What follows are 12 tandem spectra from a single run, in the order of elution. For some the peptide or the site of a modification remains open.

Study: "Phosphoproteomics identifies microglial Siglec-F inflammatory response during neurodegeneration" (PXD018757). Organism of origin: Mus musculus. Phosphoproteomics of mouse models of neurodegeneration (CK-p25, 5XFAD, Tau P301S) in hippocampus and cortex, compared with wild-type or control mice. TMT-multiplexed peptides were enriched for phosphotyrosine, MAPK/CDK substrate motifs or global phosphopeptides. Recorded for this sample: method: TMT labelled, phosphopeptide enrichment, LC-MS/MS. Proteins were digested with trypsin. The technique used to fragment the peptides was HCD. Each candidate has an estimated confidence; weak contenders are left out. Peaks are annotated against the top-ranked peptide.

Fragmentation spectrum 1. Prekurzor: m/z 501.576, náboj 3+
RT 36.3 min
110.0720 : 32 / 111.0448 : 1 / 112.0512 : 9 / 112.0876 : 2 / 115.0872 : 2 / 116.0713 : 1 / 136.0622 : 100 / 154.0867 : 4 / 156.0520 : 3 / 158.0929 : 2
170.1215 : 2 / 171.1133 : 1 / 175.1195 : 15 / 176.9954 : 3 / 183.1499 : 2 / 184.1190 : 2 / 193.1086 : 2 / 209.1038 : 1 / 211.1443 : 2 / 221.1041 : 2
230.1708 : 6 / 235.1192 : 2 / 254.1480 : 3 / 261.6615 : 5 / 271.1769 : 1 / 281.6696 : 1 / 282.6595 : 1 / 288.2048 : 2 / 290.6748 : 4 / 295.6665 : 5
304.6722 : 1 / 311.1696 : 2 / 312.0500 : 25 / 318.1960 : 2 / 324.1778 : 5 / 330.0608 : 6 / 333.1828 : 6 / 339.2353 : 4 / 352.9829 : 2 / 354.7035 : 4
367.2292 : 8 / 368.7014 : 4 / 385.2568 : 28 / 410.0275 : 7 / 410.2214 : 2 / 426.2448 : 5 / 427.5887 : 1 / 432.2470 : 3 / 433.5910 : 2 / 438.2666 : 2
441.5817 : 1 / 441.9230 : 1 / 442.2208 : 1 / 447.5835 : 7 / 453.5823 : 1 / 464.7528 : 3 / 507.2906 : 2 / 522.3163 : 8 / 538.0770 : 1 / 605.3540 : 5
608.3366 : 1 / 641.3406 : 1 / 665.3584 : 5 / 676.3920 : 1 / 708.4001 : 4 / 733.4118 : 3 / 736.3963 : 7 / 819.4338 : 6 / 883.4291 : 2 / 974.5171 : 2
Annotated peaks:
175.12  y1 +R
288.20  y2 +L
385.26  y3 +P
522.32  y4 +H
261.66  y4^2
367.23  b1 +[+229.1629]-H
184.12  b1^2
438.27  b2 +A
158.09  y1-NH3
271.18  y2-NH3
605.35  y5-CH4SO
676.39  y6-CH4SO
733.41  y7-CH4SO
507.29  b3-H3PO4
254.15  b3-H3PO4^2
608.34  b4-H3PO4
304.67  b4-H3PO4^2
665.36  b5-H3PO4
333.18  b5-H3PO4^2
736.40  b6-H3PO4
368.70  b6-H3PO4^2
883.43  b7-H3PO4
442.22  b7-H3PO4^2
339.24  a1
110.07  H immonium
112.09  R-NH3 immonium
230.17  cleaved tag
Interpretation: [+229.1629]-HAS[+79.9663]TGAM[+15.9949]HPLR
Match probability: 90%
Other candidates: [+229.1629]-HAST[+79.9663]GAM[+15.9949]HPLR (5%)
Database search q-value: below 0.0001
Observed mass: 1501.706 Da

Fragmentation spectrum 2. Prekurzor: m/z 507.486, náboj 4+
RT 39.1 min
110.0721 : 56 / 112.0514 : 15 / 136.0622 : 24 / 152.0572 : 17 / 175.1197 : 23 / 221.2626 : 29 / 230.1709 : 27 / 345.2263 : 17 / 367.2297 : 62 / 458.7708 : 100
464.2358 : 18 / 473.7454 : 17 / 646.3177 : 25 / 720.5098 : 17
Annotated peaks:
175.12  y1 +R
345.23  y3 +VA
646.32  y6 +GDE
367.23  b1 +[+229.1629]-H
110.07  H immonium
230.17  cleaved tag
Interpretation: [+229.1629]-HPSHSTS[+79.9663]PSGPGDEVAR
Match probability: 45%
Other candidates: [+229.1629]-HPS[+79.9663]HSTSPSGPGDEVAR (15%); [+229.1629]-HPSHS[+79.9663]TSPSGPGDEVAR (10%); [+229.1629]-HPSHSTSPS[+79.9663]GPGDEVAR (10%)
Observed mass: 2025.915 Da

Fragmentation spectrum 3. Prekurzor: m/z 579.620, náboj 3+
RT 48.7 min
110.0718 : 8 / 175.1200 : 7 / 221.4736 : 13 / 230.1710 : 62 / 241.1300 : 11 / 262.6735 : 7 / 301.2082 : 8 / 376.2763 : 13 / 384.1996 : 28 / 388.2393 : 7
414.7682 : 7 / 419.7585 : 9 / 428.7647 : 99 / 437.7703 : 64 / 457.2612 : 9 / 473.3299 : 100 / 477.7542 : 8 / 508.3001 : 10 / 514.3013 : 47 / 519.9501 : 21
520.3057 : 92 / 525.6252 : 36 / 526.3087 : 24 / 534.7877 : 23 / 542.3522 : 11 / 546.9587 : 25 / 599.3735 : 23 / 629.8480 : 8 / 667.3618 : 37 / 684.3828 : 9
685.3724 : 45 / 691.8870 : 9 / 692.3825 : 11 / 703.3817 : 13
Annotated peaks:
376.28  y1 +K[+229.1629]
473.33  y2 +P
477.75  y6^2
301.21  b1 +[+229.1629]-A
388.24  b2 +S
542.35  y3-H3PO4
599.37  y4-H3PO4
428.76  y6-H3PO4^2
457.26  b3-H3PO4
685.37  b5-H3PO4
546.96  precursor-H3PO4^3
230.17  cleaved tag
Interpretation: [+229.1629]-ASS[+79.9663]LDTRGS[+79.9663]PK[+229.1629]
Match probability: 90%
Other candidates: [+229.1629]-AS[+79.9663]SLDTRGS[+79.9663]PK[+229.1629] (5%)
Observed mass: 1735.838 Da

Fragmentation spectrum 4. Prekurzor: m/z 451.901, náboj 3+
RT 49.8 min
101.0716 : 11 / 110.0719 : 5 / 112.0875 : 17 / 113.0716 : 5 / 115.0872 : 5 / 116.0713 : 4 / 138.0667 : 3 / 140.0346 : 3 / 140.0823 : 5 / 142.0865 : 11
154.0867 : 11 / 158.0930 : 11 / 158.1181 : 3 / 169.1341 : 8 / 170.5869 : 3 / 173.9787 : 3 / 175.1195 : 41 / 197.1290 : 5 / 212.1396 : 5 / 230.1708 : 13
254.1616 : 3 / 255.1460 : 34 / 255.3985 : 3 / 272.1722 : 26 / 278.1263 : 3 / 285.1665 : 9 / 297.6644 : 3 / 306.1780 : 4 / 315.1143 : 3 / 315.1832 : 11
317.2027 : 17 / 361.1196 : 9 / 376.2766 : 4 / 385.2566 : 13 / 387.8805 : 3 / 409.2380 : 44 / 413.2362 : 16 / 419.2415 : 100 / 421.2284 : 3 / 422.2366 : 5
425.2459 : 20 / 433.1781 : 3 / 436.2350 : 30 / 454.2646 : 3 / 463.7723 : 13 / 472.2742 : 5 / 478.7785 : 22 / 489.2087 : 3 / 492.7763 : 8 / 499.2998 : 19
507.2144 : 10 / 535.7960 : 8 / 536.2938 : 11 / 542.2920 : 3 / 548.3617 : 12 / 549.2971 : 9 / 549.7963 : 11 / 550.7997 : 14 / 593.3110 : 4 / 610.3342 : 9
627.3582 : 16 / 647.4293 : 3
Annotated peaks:
175.12  y1 +R
272.17  y2 +P
385.26  y3 +L
499.30  y4 +N
627.36  y5 +Q
317.20  b1 +[+229.1629]-S
158.09  y1-NH3
254.16  y2-H2O
255.15  y2-NH3
610.33  y5-NH3
315.18  b4-H3PO4^2
436.24  b6-H3PO4^2
492.78  b7-H3PO4^2
419.24  precursor-H3PO4^3
285.17  int. RQ
101.07  Q immonium
112.09  R-NH3 immonium
230.17  cleaved tag
Interpretation: [+229.1629]-SS[+79.9663]SRQNLPR
Match probability: 50%
Other candidates: [+229.1629]-SSS[+79.9663]RQNLPR (40%); [+229.1629]-S[+79.9663]SSRQNLPR (10%)
Observed mass: 1352.681 Da

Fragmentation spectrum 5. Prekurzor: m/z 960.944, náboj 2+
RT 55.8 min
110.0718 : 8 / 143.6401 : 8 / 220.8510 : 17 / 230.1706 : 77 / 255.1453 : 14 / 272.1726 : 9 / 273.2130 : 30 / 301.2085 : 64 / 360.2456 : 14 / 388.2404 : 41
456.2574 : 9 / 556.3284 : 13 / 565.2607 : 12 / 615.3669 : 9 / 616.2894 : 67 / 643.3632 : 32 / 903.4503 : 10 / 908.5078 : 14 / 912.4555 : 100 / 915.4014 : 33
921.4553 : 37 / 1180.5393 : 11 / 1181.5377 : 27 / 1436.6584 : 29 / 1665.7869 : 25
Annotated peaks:
272.17  y2 +PR
456.26  y4 +PS
616.29  y5 +C[+57.0215]
915.40  y8 +PSD
301.21  b1 +[+229.1629]-A
388.24  b2 +S
556.33  b4 +PA
643.36  b5 +S
255.15  y2-NH3
1180.54  y11-H3PO4
908.51  b8-H3PO4
273.21  a1
360.25  a2
615.37  a5
230.17  cleaved tag
Interpretation: [+229.1629]-ASPASPVS[+79.9663]PSDC[+57.0215]PSPR
Match probability: 98%
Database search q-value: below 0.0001
Observed mass: 1919.873 Da

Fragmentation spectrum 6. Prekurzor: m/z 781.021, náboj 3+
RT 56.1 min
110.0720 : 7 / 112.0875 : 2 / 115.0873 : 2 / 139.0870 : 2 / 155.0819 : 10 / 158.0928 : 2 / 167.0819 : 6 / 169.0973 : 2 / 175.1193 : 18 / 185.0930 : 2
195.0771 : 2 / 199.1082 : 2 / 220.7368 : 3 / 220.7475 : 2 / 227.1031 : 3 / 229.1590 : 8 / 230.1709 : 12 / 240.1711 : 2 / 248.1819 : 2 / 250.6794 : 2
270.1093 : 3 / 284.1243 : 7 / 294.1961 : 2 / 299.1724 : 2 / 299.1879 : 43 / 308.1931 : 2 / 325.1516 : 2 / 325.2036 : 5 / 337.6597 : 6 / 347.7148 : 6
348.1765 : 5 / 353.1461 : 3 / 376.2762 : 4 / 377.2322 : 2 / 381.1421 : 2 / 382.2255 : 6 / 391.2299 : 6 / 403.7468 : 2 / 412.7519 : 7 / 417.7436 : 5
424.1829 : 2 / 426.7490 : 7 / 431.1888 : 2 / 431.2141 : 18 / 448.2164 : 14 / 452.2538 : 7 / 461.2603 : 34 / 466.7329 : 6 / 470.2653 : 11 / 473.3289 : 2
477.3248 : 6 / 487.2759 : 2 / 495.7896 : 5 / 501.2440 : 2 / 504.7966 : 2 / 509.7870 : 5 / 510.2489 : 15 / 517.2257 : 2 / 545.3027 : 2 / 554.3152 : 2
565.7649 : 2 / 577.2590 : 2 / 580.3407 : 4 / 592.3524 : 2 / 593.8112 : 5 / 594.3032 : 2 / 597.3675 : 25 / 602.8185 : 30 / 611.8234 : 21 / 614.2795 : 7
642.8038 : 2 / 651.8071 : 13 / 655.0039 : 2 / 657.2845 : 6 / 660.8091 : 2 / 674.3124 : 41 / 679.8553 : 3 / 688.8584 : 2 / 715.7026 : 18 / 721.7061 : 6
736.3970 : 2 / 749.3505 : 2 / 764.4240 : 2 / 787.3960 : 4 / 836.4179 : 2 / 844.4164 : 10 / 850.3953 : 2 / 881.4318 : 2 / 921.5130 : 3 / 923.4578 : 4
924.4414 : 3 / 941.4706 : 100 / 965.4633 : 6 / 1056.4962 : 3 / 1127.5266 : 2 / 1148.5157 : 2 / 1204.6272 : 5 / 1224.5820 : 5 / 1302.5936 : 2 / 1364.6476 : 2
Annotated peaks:
175.12  y1 +R
448.22  y4 +GSE
577.26  y5 +E
674.31  y6 +P
337.66  y6^2
787.40  y7 +L
844.42  y8 +G
941.47  y9 +P
1056.50  y10 +D
1127.53  y11 +A
1224.58  y12 +P
229.16  b2^2 +[+229.1629]-AR
348.18  b4^2 +AS[+79.9663]
158.09  y1-NH3
431.19  y4-NH3
657.28  y6-NH3
923.46  y9-H2O
924.44  y9-NH3
1364.65  y14-H3PO4
597.37  b4-H3PO4
299.19  b4-H3PO4^2
347.71  b5-H3PO4^2
391.23  b6-H3PO4^2
431.21  b6-H2O^2
426.75  b7-H3PO4^2
466.73  b7-H2O^2
510.25  b8-H3PO4^2
651.81  b11-H3PO4^2
155.08  int. PG
167.08  int. PS-H2O
169.10  int. PA
185.09  int. PS
199.11  int. PE-CO
227.10  int. PE
270.11  int. DPG
284.12  int. PAD
112.09  R-NH3 immonium
230.17  cleaved tag
Interpretation: [+229.1629]-ARAS[+79.9663]PSAS[+79.9663]PADPGLPEGSER
Match probability: 90%
Other candidates: [+229.1629]-ARAS[+79.9663]PS[+79.9663]ASPADPGLPEGSER (5%)
Observed mass: 2340.041 Da

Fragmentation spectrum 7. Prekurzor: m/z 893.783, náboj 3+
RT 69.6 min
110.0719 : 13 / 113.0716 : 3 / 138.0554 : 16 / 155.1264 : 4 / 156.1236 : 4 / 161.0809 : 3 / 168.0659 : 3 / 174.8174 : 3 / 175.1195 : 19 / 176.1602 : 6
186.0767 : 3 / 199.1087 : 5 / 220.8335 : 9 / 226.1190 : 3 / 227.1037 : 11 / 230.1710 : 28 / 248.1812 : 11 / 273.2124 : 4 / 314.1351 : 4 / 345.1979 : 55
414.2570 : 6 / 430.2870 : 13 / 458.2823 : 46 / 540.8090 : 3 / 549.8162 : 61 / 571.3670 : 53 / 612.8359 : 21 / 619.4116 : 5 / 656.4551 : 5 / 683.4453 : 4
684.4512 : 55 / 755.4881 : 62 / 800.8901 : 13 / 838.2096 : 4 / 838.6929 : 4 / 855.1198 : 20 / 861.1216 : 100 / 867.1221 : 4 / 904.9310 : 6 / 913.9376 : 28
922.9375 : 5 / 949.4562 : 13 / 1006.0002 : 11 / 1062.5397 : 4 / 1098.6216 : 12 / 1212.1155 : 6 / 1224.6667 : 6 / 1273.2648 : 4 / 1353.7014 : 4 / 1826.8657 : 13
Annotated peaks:
175.12  y1 +R
619.41  y3 +SK[+229.1629]
414.26  y5^2 +AH
1098.62  y8 +PSS
549.82  y8^2
345.20  b1 +[+229.1629]-D
458.28  b2 +I
571.37  b3 +I
684.45  b4 +L
755.49  b5 +A
540.81  y8-H2O^2
1224.67  y10-H3PO4
612.84  y10-H3PO4^2
1353.70  y11-H3PO4
800.89  y13-H3PO4^2
1826.87  y15-H3PO4
913.94  y15-H3PO4^2
949.46  y16-H3PO4^2
1006.00  y17-H3PO4^2
1062.54  y18-H3PO4^2
430.29  a2
656.46  a4
861.12  precursor-H3PO4^3
199.11  int. PE-CO
227.10  int. PE
314.14  int. PES
110.07  H immonium
230.17  cleaved tag
Interpretation: [+229.1629]-DIILAPESC[+57.0215]EGS[+79.9663]PSSAHSK[+229.1629]R
Match probability: 99%
Observed mass: 2678.327 Da

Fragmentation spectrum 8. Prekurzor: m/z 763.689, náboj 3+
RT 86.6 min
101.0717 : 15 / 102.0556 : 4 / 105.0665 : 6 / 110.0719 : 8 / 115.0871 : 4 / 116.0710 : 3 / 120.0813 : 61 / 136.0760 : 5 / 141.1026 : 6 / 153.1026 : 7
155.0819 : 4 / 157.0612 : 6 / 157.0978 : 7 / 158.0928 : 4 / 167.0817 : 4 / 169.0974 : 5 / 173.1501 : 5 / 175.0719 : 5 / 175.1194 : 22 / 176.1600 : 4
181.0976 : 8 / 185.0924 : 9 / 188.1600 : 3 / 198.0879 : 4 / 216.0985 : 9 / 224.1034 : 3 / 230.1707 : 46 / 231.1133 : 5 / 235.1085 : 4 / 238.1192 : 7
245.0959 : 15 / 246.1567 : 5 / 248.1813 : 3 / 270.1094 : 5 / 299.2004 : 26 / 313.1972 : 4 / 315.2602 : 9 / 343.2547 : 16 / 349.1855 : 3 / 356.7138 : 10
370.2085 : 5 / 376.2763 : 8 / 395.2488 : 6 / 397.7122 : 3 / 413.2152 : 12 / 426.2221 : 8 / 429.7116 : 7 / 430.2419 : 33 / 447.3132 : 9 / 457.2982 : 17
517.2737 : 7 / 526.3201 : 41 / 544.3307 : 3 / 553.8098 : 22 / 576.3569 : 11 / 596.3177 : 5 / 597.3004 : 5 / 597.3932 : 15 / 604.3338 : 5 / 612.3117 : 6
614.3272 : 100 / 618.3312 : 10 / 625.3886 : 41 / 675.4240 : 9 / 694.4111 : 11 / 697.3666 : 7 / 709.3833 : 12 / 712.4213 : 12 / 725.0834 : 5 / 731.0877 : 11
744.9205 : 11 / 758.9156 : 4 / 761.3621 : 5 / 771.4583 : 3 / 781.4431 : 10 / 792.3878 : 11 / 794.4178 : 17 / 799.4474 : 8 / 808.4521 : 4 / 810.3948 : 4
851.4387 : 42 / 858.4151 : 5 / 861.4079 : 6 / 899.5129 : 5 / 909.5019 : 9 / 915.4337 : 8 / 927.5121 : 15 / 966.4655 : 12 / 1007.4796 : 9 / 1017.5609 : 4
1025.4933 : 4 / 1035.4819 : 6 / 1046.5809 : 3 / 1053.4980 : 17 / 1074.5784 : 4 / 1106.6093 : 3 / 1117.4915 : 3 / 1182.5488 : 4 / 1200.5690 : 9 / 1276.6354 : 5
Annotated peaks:
175.12  y1 +R
246.16  y2 +A
430.24  y4 +PS
517.27  y5 +S
614.33  y6 +P
761.36  y7 +M[+15.9949]
858.42  y8 +P
429.71  y8^2
915.43  y9 +G
1117.49  y11 +SD
343.25  b1 +[+229.1629]-I
457.30  b2 +N
810.39  b5 +S[+79.9663]VS
1025.49  b7 +SQ
158.09  y1-NH3
413.22  y4-NH3
596.32  y6-H2O
597.30  y6-NH3
697.37  y7-CH4SO
794.42  y8-CH4SO
397.71  y8-CH4SO^2
851.44  y9-CH4SO
966.47  y10-CH4SO
1053.50  y11-CH4SO
1200.57  y12-CH4SO
526.32  b3-H3PO4
625.39  b4-H3PO4
712.42  b5-H3PO4
792.39  b5-H2O
799.45  b6-H3PO4
927.51  b7-H3PO4
1007.48  b7-H2O
1074.58  b8-H3PO4
1276.64  b10-H3PO4
315.26  a1
155.08  int. GP
157.06  int. SS-H2O
157.10  int. PS-CO
167.08  int. PS-H2O
175.07  int. SS
185.09  int. PS
198.09  int. SQ-H2O
216.10  int. SQ
235.11  int. FS
245.10  int. PM[+15.9949]
270.11  int. DGP
101.07  Q immonium
120.08  F immonium
230.17  cleaved tag
Interpretation: [+229.1629]-INS[+79.9663]VSSQFSDGPM[+15.9949]PSPSAR
Match probability: 98%
Observed mass: 2288.045 Da

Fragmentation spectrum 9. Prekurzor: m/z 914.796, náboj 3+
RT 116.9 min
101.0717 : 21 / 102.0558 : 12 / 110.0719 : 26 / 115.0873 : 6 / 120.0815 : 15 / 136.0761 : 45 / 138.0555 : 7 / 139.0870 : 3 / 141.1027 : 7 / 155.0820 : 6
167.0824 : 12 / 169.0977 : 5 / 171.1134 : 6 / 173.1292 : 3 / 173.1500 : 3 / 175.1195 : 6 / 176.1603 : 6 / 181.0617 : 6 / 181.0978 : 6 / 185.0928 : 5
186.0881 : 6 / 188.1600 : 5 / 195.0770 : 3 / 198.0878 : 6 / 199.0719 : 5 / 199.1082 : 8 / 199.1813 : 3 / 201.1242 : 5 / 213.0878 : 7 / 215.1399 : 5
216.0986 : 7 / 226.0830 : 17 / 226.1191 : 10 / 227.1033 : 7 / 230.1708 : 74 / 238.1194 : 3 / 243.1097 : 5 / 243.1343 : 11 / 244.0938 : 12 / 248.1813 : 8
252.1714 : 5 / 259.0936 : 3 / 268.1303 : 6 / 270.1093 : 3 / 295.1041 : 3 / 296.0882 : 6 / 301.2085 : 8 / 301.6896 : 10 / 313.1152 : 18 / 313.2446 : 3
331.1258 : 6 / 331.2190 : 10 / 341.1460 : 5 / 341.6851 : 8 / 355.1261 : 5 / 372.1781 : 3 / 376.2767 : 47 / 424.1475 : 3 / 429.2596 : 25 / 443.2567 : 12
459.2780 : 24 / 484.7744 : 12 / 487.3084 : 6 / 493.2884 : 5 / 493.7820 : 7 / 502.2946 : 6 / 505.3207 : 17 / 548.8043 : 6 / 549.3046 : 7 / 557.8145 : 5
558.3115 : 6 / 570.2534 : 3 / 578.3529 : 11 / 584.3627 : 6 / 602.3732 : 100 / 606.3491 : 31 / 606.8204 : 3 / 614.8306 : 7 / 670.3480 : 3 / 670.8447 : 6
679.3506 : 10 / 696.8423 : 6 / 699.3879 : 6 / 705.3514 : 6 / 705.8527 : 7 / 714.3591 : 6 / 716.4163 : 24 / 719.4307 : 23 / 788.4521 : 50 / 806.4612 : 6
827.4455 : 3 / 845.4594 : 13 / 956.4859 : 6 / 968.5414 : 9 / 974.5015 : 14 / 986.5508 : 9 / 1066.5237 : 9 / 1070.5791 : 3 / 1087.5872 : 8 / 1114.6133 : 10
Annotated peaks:
376.28  y1 +K[+229.1629]
505.32  y2 +E
602.37  y3 +P
301.69  y3^2
716.42  y4 +N
845.46  y5 +E
974.50  y6 +E
1087.59  y7 +L
331.22  b1 +[+229.1629]-T
459.28  b2 +Q
606.35  b3 +F
719.43  b4 +L
487.31  y2-H2O
584.36  y3-H2O
699.39  y4-NH3
827.45  y5-H2O
956.49  y6-H2O
788.45  b5-H3PO4
986.55  b7-H3PO4
1066.52  b7-H2O
1114.61  b8-H3PO4
578.35  a3
171.11  int. PT-CO
173.13  int. SL-CO
181.10  int. PT-H2O
199.11  int. PT
201.12  int. SL
215.14  int. LE-CO
216.10  int. NE-CO
226.08  int. NE-H2O
227.10  int. PE
243.11  int. QN
243.13  int. LE
244.09  int. NE
259.09  int. EE
313.12  int. NES-H2O
331.13  int. NES
341.15  int. ENP
372.18  int. LEE
570.25  int. PTQNE
101.07  Q immonium
102.06  E immonium
120.08  F immonium
230.17  cleaved tag
Interpretation: [+229.1629]-TQFLS[+79.9663]PTQNESLLEENPEK[+229.1629]
Match probability: 95%
Observed mass: 2741.366 Da

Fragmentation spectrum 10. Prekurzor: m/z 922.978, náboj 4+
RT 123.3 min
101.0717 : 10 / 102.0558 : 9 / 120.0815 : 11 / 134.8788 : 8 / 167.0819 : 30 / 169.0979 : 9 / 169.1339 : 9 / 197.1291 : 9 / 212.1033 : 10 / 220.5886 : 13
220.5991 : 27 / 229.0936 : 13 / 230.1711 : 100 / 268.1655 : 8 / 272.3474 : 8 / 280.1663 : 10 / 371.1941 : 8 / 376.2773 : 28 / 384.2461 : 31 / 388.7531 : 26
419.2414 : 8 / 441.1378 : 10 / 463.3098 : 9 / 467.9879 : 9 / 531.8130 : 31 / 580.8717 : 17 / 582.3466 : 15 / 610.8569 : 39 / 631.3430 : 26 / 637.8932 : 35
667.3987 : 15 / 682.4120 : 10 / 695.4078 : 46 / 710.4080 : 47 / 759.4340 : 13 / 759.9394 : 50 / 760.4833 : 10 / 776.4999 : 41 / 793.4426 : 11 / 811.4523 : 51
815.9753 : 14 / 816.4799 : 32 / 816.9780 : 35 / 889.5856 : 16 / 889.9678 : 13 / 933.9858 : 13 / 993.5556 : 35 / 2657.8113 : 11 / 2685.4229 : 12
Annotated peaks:
376.28  y1 +K[+229.1629]
776.50  y4 +PFR
388.75  y4^2
889.59  y5 +I
580.87  y8^2 +GTI
637.89  y9^2 +N
695.41  y10^2 +D
759.43  y11^2 +Q
815.98  y12^2 +I
384.25  b2 +[+229.1629]-PG
582.35  b4 +PT
710.41  b5 +Q
811.45  b6 +T
793.44  b6-H2O
993.56  b8-H3PO4
682.41  a5
212.10  int. PN
229.09  int. NN
101.07  Q immonium
102.06  E immonium
120.08  F immonium
230.17  cleaved tag
Interpretation: [+229.1629]-PGPTQTLS[+79.9663]PNGENNNDIIQDNGTIIPFRK[+229.1629]
Match probability: 90%
Observed mass: 3687.883 Da

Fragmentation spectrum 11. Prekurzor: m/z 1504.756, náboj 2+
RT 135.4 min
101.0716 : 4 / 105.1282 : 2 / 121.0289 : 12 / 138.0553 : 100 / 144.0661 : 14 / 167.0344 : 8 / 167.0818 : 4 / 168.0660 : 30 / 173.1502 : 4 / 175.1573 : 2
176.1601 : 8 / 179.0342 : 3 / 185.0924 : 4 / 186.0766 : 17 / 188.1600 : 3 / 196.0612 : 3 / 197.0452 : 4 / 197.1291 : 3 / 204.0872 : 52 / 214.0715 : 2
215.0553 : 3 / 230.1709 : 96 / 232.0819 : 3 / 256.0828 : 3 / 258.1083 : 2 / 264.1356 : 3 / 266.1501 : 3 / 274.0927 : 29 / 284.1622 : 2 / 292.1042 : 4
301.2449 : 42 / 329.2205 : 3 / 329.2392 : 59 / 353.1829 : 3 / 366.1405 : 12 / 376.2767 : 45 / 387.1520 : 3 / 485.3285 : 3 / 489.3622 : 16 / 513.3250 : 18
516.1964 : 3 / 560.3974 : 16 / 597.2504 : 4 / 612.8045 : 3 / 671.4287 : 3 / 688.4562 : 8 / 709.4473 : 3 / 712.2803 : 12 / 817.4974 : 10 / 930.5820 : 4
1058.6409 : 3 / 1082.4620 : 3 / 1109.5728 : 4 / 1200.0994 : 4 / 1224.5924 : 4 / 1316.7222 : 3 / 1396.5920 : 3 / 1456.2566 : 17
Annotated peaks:
376.28  y1 +K[+229.1629]
489.36  y2 +I
560.40  y3 +A
688.46  y4 +Q
817.50  y5 +E
930.58  y6 +L
1058.64  y7 +Q
1316.72  y9 +EE
329.24  b1 +[+229.1629]-V
513.33  b3 +PS
709.45  b5 +PV
671.43  y4-NH3
1109.57  b9-H3PO4
1224.59  b10-H3PO4
301.24  a1
485.33  a3
266.15  int. SPV-H2O
284.16  int. SPV
387.15  int. QEE
516.20  int. QEEE
101.07  Q immonium
230.17  cleaved tag
Interpretation: [+229.1629]-VPSPVS[+79.9663]SEDDLQEEEQLEQAIK[+229.1629]
Match probability: 60%
Other candidates: [+229.1629]-VPSPVSS[+79.9663]EDDLQEEEQLEQAIK[+229.1629] (35%)
Observed mass: 3007.497 Da

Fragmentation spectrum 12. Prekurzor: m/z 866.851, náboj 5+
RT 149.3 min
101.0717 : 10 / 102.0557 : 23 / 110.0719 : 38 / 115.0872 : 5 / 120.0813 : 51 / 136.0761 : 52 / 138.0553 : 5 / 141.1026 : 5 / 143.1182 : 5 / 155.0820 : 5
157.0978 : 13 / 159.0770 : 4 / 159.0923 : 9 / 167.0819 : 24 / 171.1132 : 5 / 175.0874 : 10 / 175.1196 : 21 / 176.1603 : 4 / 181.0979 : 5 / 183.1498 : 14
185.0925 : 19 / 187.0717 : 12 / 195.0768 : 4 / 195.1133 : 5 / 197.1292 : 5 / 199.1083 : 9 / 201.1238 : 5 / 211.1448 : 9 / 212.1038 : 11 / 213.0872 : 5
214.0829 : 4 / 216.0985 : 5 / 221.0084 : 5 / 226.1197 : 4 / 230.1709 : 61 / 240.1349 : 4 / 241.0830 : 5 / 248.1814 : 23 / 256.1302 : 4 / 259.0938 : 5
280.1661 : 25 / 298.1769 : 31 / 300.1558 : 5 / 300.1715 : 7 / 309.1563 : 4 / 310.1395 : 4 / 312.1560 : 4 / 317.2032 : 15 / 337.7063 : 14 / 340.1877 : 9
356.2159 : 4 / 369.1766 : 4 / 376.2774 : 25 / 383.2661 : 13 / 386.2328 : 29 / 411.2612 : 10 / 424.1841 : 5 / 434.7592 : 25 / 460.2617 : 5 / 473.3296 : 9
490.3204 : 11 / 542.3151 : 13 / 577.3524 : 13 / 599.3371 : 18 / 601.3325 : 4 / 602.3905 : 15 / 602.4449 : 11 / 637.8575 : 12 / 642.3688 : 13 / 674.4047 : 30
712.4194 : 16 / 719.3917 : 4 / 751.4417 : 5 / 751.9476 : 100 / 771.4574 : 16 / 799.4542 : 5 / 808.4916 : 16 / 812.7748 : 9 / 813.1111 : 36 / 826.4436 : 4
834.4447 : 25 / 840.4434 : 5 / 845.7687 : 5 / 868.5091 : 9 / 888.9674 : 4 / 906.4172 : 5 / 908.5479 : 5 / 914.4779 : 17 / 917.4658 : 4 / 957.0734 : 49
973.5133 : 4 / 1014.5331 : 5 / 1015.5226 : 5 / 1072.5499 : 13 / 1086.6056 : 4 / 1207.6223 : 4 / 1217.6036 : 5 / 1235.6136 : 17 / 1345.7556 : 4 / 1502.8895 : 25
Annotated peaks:
376.28  y1 +K[+229.1629]
602.44  y3 +LL
602.39  y6^2 +EK[+229.1629]D
1502.89  y9 +PSD
751.95  y9^2
808.49  y10^2 +I
908.55  y12^2 +SL
957.07  y13^2 +P
317.20  b1 +[+229.1629]-S
542.32  b3 +PQ
599.34  b4 +G
712.42  b5 +L
799.45  b6 +S
914.48  b7 +D
1015.52  b8 +T
1072.55  b9 +G
1235.61  b10 +Y
1217.60  b10-H2O
771.46  a6
1207.62  a10
280.17  int. IPS-H2O
298.18  int. IPS
300.16  int. LGE
340.19  int. EIP
411.26  int. IPSL
101.07  Q immonium
102.06  E immonium
136.08  Y immonium
230.17  cleaved tag
Interpretation: [+229.1629]-SPQGLSDTGYSS[+79.9663]DGISGSLGEIPSLIPSDEK[+229.1629]DLLK[+229.1629]
Match probability: 30%
Other candidates: [+229.1629]-SPQGLSDTGYSSDGIS[+79.9663]GSLGEIPSLIPSDEK[+229.1629]DLLK[+229.1629] (20%); [+229.1629]-SPQGLSDTGYSSDGISGS[+79.9663]LGEIPSLIPSDEK[+229.1629]DLLK[+229.1629] (20%); [+229.1629]-SPQGLSDTGYS[+79.9663]SDGISGSLGEIPSLIPSDEK[+229.1629]DLLK[+229.1629] (15%)
Observed mass: 4329.219 Da